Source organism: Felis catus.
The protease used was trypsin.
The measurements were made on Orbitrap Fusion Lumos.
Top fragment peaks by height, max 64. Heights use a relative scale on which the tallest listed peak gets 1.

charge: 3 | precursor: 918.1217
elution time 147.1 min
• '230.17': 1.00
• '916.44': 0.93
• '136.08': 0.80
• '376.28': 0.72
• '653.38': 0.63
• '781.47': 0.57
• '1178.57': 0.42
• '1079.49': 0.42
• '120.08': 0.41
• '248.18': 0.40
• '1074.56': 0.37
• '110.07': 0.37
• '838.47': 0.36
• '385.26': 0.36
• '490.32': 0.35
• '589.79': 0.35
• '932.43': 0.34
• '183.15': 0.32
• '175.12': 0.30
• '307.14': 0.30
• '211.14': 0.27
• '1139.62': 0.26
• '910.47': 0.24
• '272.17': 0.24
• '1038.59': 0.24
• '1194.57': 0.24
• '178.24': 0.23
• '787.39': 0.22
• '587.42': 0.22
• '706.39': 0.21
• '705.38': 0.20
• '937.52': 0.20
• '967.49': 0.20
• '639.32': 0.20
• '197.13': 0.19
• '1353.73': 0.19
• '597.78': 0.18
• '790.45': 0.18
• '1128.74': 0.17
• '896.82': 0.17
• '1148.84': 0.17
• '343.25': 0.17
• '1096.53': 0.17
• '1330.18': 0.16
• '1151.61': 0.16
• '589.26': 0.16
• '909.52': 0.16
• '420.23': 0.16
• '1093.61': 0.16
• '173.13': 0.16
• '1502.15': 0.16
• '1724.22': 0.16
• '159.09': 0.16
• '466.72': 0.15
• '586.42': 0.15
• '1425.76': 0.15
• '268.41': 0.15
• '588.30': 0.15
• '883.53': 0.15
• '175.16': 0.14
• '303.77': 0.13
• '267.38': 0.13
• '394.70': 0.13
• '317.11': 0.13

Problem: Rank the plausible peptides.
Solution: [+229.1629]-LFYPC[+57.0215]QESEETTEQPLWIPR
Reliability: confident

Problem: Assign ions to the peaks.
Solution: 175.12 -> y1 | 272.17 -> y2 | 385.26 -> y3 | 781.47 -> y6 | 909.52 -> y7 | 1139.62 -> y9 | 343.25 -> b1 | 490.32 -> b2 | 653.38 -> b3 | 910.47 -> b5 | 120.08 -> imm F | 136.08 -> imm Y | 159.09 -> imm W | 230.17 -> whole tag

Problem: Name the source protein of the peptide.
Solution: Platelet-activating factor acetylhydrolase (PAFAH2, A0ABI8APY9), residues 73 to 92.

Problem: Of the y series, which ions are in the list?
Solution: y1, y2, y3, y6, y7 and y9.

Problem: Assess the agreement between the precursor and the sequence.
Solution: The deviation from the calculated m/z of 918.1212 is +0.6 ppm.